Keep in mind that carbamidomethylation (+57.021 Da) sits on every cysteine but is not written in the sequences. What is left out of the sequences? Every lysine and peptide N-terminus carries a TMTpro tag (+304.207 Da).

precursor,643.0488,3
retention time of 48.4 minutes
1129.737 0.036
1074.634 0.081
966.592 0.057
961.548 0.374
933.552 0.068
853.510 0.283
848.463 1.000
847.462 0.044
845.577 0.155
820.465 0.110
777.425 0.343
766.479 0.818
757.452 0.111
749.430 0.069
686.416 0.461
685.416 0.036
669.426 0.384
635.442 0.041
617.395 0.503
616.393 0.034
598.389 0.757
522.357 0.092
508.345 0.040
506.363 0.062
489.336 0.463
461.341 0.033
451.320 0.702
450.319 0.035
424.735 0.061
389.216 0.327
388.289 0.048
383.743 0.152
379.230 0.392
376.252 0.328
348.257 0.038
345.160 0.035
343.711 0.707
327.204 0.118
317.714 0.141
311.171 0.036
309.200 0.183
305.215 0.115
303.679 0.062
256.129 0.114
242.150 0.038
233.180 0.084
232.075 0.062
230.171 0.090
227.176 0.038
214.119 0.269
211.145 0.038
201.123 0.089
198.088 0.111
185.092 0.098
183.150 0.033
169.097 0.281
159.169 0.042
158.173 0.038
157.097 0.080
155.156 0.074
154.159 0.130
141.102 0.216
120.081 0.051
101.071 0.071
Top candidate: ALQCAILSPAFK 0.99
Mods: only the fixed ones
Chemical formula: C76[13C]14H149N17[15N]4O22S
Calculated monoisotopic mass: 1926.1258 Da
Mass error: -0.6 ppm
Neutral mass: 1926.125 Da
Order taken from the database: none
Fragment matches: b(5) (848.463), y(4) (766.479), y(2) (598.389), y(1) (451.320), b(3) (617.395), b(2) (489.336), y(3) (669.426), b(6) (961.548), b(4) (777.425), b(1) (376.252), y(5) (853.510), internal PA (169.097), internal PA-CO (141.102), y(4)^2 (383.743), tag ion (305.215), internal SPA (256.129), a(5) (820.465), internal SP (185.092), internal LS (201.123), b(7) (1074.634), internal SP-CO (157.097), imm Q (101.071), a(4) (749.430), a(6) (933.552), internal CA (232.075), y(6) (966.592), imm F (120.081), internal IL (227.176), a(1) (348.257), internal LQ (242.150), internal CAI (345.160), a(2) (461.341)

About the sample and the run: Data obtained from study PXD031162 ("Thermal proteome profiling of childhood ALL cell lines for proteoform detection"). Organism(s): Homo sapiens. Recorded for this sample: material: cells; health: childhood B cell precursor acute lymphoblastic leukemia; extract: soluble protein after heat treatment; fraction: 56. The protease here was trypsin. Acquisition details: instrument Q Exactive HF, fragmentation HCD.